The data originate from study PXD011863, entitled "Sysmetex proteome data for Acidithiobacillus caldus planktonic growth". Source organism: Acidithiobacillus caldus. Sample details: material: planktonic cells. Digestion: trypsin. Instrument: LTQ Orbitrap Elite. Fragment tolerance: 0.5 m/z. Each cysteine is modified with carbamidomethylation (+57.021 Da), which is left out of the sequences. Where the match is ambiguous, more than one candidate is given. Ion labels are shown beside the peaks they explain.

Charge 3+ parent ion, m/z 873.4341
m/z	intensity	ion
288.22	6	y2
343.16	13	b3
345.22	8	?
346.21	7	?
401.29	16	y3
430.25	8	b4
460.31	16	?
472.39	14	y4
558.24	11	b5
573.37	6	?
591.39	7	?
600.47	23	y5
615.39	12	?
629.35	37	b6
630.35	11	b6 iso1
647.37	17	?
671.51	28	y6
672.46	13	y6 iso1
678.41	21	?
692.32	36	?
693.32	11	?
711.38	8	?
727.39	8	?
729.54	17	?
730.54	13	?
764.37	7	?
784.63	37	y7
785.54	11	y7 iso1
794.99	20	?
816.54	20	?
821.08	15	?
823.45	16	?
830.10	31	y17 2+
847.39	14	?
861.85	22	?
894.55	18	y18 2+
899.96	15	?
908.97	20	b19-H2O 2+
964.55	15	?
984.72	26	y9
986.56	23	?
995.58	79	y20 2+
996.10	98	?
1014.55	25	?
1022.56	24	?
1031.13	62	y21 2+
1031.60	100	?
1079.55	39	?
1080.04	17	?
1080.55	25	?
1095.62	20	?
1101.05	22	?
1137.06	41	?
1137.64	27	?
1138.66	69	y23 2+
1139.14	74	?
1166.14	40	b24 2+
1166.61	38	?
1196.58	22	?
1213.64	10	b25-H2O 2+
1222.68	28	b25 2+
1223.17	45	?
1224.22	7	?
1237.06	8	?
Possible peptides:
  [+43.0058]-EVASQASDEAGDGTTTATVLAQAIIR: 0.85
Formula: C107H180N32O44
Monoisotopic mass: 2617.2831 Da
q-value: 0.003
Protein match: Chaperonin GroEL (groEL, A0A1E7YW66)
Residues: 76-101